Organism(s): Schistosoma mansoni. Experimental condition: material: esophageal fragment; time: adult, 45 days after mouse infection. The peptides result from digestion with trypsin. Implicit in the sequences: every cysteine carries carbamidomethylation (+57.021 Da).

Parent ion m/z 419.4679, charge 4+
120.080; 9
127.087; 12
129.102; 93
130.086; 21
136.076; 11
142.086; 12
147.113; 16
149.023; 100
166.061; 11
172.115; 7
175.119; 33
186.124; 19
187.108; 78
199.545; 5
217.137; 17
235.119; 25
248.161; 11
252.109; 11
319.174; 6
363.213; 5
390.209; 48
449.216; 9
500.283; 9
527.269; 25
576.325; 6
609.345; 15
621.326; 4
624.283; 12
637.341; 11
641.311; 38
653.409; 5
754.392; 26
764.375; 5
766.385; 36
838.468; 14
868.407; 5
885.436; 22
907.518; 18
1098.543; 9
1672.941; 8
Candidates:
1. DVKPHNVMINHSQR: 0.99
Mods: none | Monoisotopic mass: 1673.8420 Da | Precursor error: +0.3 ppm | From protein: non-specific serine/threonine protein kinase (G4VR11) | Residues: 154-167 | Precursor neutral mass: 1673.842 Da
Peak labels: 175.12 [y1], 187.11 [a2], 363.21 [int(KPH)], 390.21 [y3], 527.27 [y4], 624.28 [y5-NH3], 641.31 [y5], 754.39 [y6], 868.41 [y7-NH3], 885.44 [y7], 1098.54 [y9]